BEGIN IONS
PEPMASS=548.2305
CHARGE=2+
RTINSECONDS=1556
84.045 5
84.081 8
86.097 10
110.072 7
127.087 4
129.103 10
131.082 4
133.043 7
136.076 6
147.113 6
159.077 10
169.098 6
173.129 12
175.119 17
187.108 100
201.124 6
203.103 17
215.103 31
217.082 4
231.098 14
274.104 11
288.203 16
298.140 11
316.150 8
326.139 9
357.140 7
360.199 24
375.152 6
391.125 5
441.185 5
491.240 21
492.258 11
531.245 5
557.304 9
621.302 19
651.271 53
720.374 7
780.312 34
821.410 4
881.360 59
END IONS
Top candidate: DVTEC[Carbamidomethyl]MGGAR - secure, 99%
Elemental formula: C41H70N14O17S2 | Monoisotopic mass: 1094.4485 Da | Bonds covered: 6 of 9 | Measured neutral mass: 1094.446 Da
Peaks accounted for: 84.045 imm(E-H2O) | 133.043 imm(C(cam)) | 173.129 int(VT-CO) | 175.119 y1 | 187.108 a2 | 201.124 int(VT) | 203.103 int(TE-CO) | 215.103 b2 | 231.098 int(TE) | 298.140 b3-H2O | 316.150 b3 | 326.139 y6^2+ | 360.199 y4 | 391.125 int(TEC[Carbamidomethyl]) | 441.185 y8^2+ | 491.240 y5 | 651.271 y6 | 780.312 y7 | 881.360 y8

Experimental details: Sample species: Methylocystis hydrogenophila. Recorded for this sample: strain: SC2; material: cells. Digestion protease: trypsin. Spectra from Q Exactive.